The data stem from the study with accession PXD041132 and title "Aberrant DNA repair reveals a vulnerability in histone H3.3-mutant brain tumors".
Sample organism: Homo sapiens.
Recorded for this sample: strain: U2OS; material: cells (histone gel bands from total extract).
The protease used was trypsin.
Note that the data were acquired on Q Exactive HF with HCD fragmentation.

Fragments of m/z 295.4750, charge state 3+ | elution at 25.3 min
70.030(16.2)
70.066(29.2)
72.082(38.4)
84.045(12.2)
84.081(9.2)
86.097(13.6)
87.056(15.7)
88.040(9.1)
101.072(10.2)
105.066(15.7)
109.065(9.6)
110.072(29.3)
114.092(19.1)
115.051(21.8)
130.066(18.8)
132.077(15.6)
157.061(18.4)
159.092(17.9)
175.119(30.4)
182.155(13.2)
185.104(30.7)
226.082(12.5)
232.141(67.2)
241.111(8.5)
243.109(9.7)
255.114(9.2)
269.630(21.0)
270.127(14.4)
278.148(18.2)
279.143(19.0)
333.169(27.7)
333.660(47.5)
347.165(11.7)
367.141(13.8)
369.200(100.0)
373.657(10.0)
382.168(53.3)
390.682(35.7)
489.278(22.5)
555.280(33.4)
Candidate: SNQWHGR
Probability: 95%
Chemical formula: C37H53N15O11; Calculated monoisotopic mass: 883.4049 Da; Error: -1.9 ppm; Backbone bonds with an ion: 4 of 6; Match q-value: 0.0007; Residues whose order the peaks leave open: S1-Q3
Peak annotations: y1 at 175.12; y2 at 232.14; y3 at 369.20; y3^2+ at 185.10; y4 at 555.28; y4-NH3^2+ at 269.63; y5-NH3^2+ at 333.66; y6-NH3^2+ at 390.68; int(NQ) at 243.11; immonium Q-NH3 at 84.05; immonium N at 87.06; immonium Q at 101.07; immonium H at 110.07; immonium W at 159.09